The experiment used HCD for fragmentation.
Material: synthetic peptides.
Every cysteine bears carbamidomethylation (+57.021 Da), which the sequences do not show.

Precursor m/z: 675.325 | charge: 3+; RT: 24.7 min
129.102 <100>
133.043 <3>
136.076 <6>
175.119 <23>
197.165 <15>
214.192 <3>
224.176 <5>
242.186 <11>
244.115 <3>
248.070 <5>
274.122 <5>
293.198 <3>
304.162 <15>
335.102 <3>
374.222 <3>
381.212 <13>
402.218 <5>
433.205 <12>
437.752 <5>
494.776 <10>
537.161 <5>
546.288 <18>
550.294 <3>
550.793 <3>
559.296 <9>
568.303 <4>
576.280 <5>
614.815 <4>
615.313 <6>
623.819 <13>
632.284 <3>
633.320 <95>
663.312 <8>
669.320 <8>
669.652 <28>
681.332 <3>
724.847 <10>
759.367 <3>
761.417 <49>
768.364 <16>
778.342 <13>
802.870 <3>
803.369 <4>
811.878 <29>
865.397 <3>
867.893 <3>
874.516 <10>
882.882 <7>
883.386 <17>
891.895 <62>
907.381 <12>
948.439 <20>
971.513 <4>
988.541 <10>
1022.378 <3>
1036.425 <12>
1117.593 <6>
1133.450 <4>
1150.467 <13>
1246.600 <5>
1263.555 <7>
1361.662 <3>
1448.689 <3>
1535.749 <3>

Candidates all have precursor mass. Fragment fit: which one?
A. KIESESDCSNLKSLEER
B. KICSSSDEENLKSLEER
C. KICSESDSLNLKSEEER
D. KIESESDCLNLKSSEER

B, peptide KICSSSDEENLKSLEER. Matched b and y fragment ions: 18 for A, 31 for B, 13 for C and 6 for D.

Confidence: 99%
Ion assignments: y1+ at 175.119; y2+ at 304.162; y3+ at 433.205; y4+ at 546.288; y5+ at 633.320; y6+ at 761.417; y6++ at 381.212; y7++ at 437.752; y8+ at 988.541; y8++ at 494.776; y9+ at 1117.593; y9++ at 559.296; y10++ at 623.819; y11+ at 1361.662; y11++ at 681.332; y12+ at 1448.689; y12++ at 724.847; y13++ at 768.364; y14++ at 811.878; y15++ at 891.895; y16++ at 948.439; b2+ at 242.186; b3+ at 402.218; b5+ at 576.280; b6+ at 663.312; b7+ at 778.342; b8+ at 907.381; b9+ at 1036.425; b10+ at 1150.467; b11+ at 1263.555; b11++ at 632.284; y5-H2O+ at 615.313; y8-NH3+ at 971.513; y9-H2O++ at 550.294; y10-H2O++ at 614.815; y14-H2O++ at 802.870; y14-NH3++ at 803.369; y15-H2O++ at 882.882; y15-NH3++ at 883.386; b2-H2O+ at 224.176; b10-NH3+ at 1133.450; a2+ at 214.192; a3+ at 374.222; p-H2O+++ at 669.320; p-NH3+++ at 669.652; int(CS) at 248.070; int(IC) at 274.122; int(CSS) at 335.102; Imm-C(cam) at 133.043; y9-H2O++ isotope at 550.793